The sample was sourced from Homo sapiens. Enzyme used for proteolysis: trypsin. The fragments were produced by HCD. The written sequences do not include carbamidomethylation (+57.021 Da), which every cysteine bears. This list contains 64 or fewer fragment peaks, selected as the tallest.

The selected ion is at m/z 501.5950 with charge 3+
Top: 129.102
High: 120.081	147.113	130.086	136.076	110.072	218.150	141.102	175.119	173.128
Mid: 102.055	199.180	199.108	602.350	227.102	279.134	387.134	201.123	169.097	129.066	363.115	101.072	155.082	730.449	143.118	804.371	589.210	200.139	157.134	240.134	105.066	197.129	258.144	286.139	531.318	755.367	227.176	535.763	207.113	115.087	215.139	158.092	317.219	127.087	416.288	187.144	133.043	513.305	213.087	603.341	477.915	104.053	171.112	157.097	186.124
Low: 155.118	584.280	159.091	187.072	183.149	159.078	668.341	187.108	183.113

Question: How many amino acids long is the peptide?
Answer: 14 residues in total.

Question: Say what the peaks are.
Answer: {"147.11": "y1", "218.15": "y2", "317.22": "y3", "416.29": "y4", "531.32": "y5", "602.35": "y6", "730.45": "y7", "477.92": "y13^3", "169.10": "b2", "589.21": "b5", "129.10": "y1-H2O", "130.09": "y1-NH3", "200.14": "y2-H2O", "201.12": "y2-NH3", "513.31": "y5-H2O", "141.10": "a2", "286.14": "internal ADV", "363.12": "internal CMA", "387.13": "internal PEC", "102.06": "imm E", "104.05": "imm M", "133.04": "imm C(cam)"}

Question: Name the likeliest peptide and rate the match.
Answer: APECMALKADVVAK [confident, 99%]